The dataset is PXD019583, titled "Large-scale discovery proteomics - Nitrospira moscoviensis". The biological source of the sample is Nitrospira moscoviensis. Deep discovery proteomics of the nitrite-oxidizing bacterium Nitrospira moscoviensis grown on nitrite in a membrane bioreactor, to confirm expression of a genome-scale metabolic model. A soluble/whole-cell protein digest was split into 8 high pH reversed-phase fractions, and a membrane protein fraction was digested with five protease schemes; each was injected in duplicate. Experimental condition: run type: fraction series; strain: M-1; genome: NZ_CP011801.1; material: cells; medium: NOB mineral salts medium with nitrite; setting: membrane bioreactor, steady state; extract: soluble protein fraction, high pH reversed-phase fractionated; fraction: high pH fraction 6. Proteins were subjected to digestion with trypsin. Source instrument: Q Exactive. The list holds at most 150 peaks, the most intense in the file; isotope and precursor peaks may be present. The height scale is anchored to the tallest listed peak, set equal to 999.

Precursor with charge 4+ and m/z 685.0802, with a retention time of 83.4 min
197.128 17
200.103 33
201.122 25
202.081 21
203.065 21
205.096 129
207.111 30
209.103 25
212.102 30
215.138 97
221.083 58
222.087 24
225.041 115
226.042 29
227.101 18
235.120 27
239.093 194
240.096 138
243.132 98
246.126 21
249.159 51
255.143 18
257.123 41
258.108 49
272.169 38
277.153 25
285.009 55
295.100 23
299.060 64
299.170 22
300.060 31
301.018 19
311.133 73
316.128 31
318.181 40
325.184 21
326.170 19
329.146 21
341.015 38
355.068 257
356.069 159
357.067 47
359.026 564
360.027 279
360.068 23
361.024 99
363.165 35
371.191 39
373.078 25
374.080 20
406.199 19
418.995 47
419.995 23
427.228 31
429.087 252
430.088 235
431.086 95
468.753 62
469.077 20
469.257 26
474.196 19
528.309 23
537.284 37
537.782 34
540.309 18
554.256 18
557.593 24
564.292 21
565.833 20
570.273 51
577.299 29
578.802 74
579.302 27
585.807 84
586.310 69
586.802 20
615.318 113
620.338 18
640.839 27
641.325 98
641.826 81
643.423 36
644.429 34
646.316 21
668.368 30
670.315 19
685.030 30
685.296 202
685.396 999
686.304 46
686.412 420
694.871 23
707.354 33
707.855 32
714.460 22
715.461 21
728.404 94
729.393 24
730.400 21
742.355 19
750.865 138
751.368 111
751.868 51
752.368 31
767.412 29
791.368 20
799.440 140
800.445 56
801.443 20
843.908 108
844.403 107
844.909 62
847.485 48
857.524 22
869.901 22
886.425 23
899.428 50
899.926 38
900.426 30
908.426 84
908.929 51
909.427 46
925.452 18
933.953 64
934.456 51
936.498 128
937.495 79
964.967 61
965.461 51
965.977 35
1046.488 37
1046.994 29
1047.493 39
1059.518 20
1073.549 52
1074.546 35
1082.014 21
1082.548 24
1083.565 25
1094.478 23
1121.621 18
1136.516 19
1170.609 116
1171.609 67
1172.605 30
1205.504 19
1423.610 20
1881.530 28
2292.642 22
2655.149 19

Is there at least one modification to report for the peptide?
No.

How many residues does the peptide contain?
24 residues.

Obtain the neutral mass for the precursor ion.
2736.292 Da, calculated as (m/z − 1.00728) × 4.

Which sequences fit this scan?
GFLEQAYLEWSDQPHHALGGQTPR
Posterior probability: 99%

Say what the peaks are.
m/z 205.096: b2
m/z 255.143: y2-NH3
m/z 272.169: y2
m/z 299.170: internal ALGG
m/z 311.133: internal EQA-H2O
m/z 318.181: b3
m/z 329.146: internal EQA
m/z 363.165: internal QAY
m/z 371.191: internal LEQ
m/z 406.199: internal YLE
m/z 468.753: y9(2+)
m/z 469.257: y9(2+)+i
m/z 537.284: y10(2+)
m/z 537.782: y10(2+)+i
m/z 577.299: y11-NH3(2+)
m/z 585.807: y11(2+)
m/z 586.310: y11(2+)+i
m/z 615.318: y6
m/z 640.839: y12-H2O(2+)
m/z 641.325: y12-NH3(2+)
m/z 641.826: y12-NH3(2+)+i
m/z 646.316: b6
m/z 707.354: y13(2+)
m/z 707.855: y13(2+)+i
m/z 728.404: y7
m/z 742.355: y14-NH3(2+)
m/z 750.865: y14(2+)
m/z 751.368: y14(2+)+i
m/z 751.868: y14(2+)+2i
m/z 752.368: y14(2+)+3i
m/z 791.368: b7-H2O
m/z 799.440: y8
m/z 800.445: y8+i
m/z 801.443: y8+2i
m/z 843.908: y15(2+)
m/z 844.403: y15(2+)+i
m/z 844.909: y15(2+)+2i
m/z 899.428: y16-H2O(2+)
m/z 899.926: y16-H2O(2+)+i
m/z 900.426: y16-H2O(2+)+2i
m/z 908.426: y16(2+)
m/z 908.929: y16(2+)+i
m/z 909.427: y16(2+)+2i
m/z 936.498: y9
m/z 937.495: y9+i
m/z 964.967: y17(2+)
m/z 965.461: y17(2+)+i
m/z 1046.488: y18(2+)
m/z 1046.994: y18(2+)+i
m/z 1047.493: y18(2+)+2i
m/z 1073.549: y10
m/z 1074.546: y10+i
m/z 1082.014: y19(2+)
m/z 1170.609: y11
m/z 1171.609: y11+i
m/z 1172.605: y11+2i

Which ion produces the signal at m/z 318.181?
The m/z 318.181 peak is b3, meaning the first 3 residues (GFL), charge 1+.

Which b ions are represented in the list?
b2, b3 and b6.